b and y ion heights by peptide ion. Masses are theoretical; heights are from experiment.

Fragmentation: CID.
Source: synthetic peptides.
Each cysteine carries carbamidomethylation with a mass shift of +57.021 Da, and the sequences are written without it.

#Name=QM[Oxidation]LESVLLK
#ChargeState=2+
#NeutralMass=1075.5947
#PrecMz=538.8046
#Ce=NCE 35
#Ion m/z, rel_int, Annotation
260.197, 0.29, y2+
276.101, 0.08, b2+
344.716, 0.04, y6++
373.281, 0.60, y3+
389.185, 0.04, b3+
401.258, 0.04, y7++
472.349, 0.23, y4+
474.775, 0.15, y8++
518.228, 0.29, b4+
559.381, 1.00, y5+
605.260, 0.06, b5+
688.424, 0.58, y6+
704.328, 0.02, b6+
801.508, 0.58, y7+
817.412, 0.04, b7+
930.496, 0.10, b8+
948.543, 0.08, y8+

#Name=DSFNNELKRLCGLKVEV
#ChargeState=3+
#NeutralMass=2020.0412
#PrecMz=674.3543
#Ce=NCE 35
#Ion m/z, rel_int, Annotation
247.129, 0.03, y2+
346.197, 0.03, y3+
350.135, 0.01, b3+
459.260, 0.02, y8++
464.178, 0.03, b4+
474.292, 0.06, y4+
537.310, 0.15, y9++
552.775, 0.12, b9++
578.221, 0.04, b5+
587.376, 0.10, y5+
601.358, 0.29, y10++
609.317, 0.07, b10++
644.398, 0.16, y6+
657.900, 0.22, y11++
689.333, 0.07, b11++
707.263, 0.06, b6+
717.843, 0.04, b12++
722.421, 0.11, y12++
774.385, 0.37, b13++
779.443, 0.26, y13++
804.428, 0.11, y7+
820.347, 0.07, b7+
836.464, 0.58, y14++
838.433, 1.00, b14++
887.967, 0.90, b15++
909.998, 0.30, y15++
917.512, 0.06, y8+
948.442, 0.01, b8+
952.488, 0.27, b16++
953.514, 0.12, y16++
1104.543, 0.02, b9+

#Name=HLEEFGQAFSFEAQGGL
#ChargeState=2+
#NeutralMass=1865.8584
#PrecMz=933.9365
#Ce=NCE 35
#Ion m/z, rel_int, Annotation
374.203, 0.07, y4+
380.193, 0.02, b3+
445.241, 0.13, y5+
509.235, 0.08, b4+
573.764, 0.02, b10++
574.283, 0.14, y6+
656.304, 0.15, b5+
711.820, 0.06, b12++
713.325, 0.06, b6+
721.352, 0.20, y7+
747.338, 0.19, b13++
808.384, 0.60, y8+
811.368, 0.36, b14++
839.878, 0.38, b15++
841.384, 0.40, b7+
868.389, 0.36, b16++
912.421, 0.53, b8+
955.452, 0.25, y9+
1026.489, 0.22, y10+
1059.489, 1.00, b9+
1146.521, 0.28, b10+
1154.548, 0.04, y11+
1211.569, 0.14, y12+
1293.590, 0.30, b11+
1358.638, 0.08, y13+
1422.632, 0.32, b12+
1487.680, 0.04, y14+
1493.670, 0.20, b13+
1621.728, 0.04, b14+

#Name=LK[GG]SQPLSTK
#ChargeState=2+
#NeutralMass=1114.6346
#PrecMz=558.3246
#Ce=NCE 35
#Ion m/z, rel_int, Annotation
248.160, 0.06, y2+
335.193, 0.17, y3+
356.229, 0.23, b2+
391.232, 0.02, b6++
443.261, 0.08, b3+
448.277, 0.02, y4+
485.272, 0.06, b8++
501.783, 0.49, y8++
545.329, 0.39, y5+
571.320, 0.07, b4+
668.373, 0.01, b5+
673.388, 0.05, y6+
760.420, 1.00, y7+
781.457, 0.14, b6+
868.489, 0.07, b7+
969.536, 0.06, b8+
1002.558, 0.01, y8+

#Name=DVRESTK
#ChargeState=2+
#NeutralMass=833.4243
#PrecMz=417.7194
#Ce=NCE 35
#Ion m/z, rel_int, Annotation
147.113, 0.04, y1+
215.103, 0.01, b2+
248.160, 0.01, y2+
310.672, 0.02, y5++
335.193, 0.05, y3+
344.667, 0.01, b6++
360.206, 1.00, y6++
371.204, 0.02, b3+
464.235, 0.01, y4+
500.246, 0.05, b4+
587.278, 0.03, b5+
620.336, 0.02, y5+
688.326, 0.11, b6+

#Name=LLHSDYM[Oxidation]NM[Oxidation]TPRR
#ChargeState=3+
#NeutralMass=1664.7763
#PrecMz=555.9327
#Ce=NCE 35
#Ion m/z, rel_int, Annotation
175.119, 0.03, y1+
227.175, 0.06, b2+
364.234, 0.22, b3+
365.182, 0.03, b6++
428.273, 0.06, y3+
451.266, 0.06, b4+
469.221, 0.06, y7++
495.721, 0.03, b8++
529.320, 0.44, y4+
550.752, 0.09, y8++
566.293, 0.06, b5+
608.266, 0.16, y9++
619.763, 0.28, b10++
651.782, 1.00, y10++
720.311, 1.00, y11++

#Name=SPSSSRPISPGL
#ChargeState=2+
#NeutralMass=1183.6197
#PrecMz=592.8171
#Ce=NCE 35
#Ion m/z, rel_int, Annotation
185.092, 0.04, b2+
272.124, 0.02, b3+
286.176, 0.69, y3+
359.156, 0.01, b4+
373.208, 0.27, y4+
446.188, 0.02, b5+
450.233, 0.02, b9++
498.759, 0.08, b10++
500.775, 0.08, y10++
527.270, 0.19, b11++
549.301, 0.15, y11++
583.345, 0.43, y6+
602.289, 0.19, b6+
739.446, 0.07, y7+
812.426, 0.35, b8+
826.478, 0.13, y8+
899.458, 1.00, b9+
913.510, 0.10, y9+
1000.542, 0.13, y10+

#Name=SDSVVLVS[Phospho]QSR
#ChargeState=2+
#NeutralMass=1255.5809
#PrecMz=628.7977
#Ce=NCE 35
#Ion m/z, rel_int, Annotation
203.066, 0.04, b2+
262.151, 0.10, y2+
290.098, 0.03, b3+
389.167, 0.12, b4+
390.210, 0.14, y3+
484.252, 0.02, y8++
488.235, 0.35, b5+
527.768, 0.15, y9++
557.208, 1.00, y4+
585.282, 0.06, y10++
601.319, 0.65, b6+
656.276, 0.29, y5+
700.388, 0.40, b7+
769.360, 0.67, y6+
868.429, 0.40, y7+
967.497, 0.03, y8+
995.445, 0.03, b9+
1054.529, 0.02, y9+
1082.477, 0.07, b10+